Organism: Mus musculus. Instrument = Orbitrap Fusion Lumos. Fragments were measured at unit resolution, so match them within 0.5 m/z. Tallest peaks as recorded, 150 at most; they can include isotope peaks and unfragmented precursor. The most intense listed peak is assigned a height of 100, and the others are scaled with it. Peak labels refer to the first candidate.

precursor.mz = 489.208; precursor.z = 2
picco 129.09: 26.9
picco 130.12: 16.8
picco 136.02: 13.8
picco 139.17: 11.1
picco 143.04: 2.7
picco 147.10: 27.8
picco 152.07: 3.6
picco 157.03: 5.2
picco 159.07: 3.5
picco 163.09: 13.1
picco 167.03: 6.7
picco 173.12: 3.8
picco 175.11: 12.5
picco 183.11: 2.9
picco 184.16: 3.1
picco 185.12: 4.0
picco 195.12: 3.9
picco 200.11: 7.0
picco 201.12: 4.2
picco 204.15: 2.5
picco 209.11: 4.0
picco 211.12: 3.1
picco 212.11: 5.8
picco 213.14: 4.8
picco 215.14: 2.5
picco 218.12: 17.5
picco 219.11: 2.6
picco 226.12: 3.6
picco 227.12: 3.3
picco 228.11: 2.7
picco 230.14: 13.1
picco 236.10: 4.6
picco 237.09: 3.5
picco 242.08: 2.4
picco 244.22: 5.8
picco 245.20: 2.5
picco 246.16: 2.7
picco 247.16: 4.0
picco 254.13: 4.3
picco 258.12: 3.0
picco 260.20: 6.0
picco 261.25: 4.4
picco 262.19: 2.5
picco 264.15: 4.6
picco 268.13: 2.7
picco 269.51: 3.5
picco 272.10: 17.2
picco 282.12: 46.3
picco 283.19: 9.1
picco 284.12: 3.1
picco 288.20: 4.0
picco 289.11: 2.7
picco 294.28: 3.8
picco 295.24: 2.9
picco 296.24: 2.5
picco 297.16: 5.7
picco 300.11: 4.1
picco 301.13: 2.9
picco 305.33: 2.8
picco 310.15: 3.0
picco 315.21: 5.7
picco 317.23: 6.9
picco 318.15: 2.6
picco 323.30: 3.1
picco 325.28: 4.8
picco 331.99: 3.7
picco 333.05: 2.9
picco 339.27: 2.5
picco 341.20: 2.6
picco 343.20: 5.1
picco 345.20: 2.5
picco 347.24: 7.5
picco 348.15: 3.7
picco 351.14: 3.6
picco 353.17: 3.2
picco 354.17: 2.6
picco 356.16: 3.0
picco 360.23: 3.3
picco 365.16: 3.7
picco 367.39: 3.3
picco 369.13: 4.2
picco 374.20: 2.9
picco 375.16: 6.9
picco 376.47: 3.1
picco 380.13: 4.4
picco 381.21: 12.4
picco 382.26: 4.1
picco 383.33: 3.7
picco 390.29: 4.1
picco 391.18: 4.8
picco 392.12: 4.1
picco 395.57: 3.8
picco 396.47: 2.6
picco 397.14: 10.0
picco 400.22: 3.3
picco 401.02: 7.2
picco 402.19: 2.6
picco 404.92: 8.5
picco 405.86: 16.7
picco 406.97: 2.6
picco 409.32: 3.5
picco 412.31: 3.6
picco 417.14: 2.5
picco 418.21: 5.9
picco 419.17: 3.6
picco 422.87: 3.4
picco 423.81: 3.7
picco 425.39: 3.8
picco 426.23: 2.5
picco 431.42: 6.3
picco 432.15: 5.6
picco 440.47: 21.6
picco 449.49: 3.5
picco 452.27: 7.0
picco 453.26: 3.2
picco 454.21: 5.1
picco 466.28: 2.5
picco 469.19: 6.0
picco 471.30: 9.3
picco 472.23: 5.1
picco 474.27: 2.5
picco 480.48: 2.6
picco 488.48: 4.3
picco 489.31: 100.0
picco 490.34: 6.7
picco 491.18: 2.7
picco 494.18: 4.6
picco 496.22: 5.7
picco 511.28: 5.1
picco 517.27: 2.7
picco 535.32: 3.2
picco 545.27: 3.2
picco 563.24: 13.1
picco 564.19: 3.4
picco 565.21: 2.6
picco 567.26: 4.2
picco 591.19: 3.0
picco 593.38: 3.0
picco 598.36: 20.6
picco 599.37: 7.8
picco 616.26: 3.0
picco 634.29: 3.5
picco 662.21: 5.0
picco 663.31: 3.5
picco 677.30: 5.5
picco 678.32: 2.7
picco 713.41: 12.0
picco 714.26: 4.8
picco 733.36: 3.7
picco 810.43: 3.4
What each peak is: y1 147.10; y2 218.12; y3 317.23; y4 454.21; y5 511.28; y6 598.36; y7 713.41; y8 810.43; y8++ 405.86; b3 380.13; y1-H2O 129.09; y2-H2O 200.11; b2-H3PO4 167.03; b3-H3PO4 282.12; b4-H3PO4 369.13; b6-H3PO4 563.24; b7-H3PO4 662.21; b8-H3PO4 733.36; precursor-H3PO4++ 440.47; b6-H3PO4 isotope 564.19; y6 isotope 599.37; y7 isotope 714.26
Best match: S(+79.97)PDSGHVAK
Est. probability: 99%
Alternatives: none close
PTMs: phosphorylation on S1
Theoretical neutral mass: 976.4015 Da
Intensity explained: 28%
Source protein: Axin-1 (Axin1, O35625)
Position in protein: 492-500
Order taken from the database: none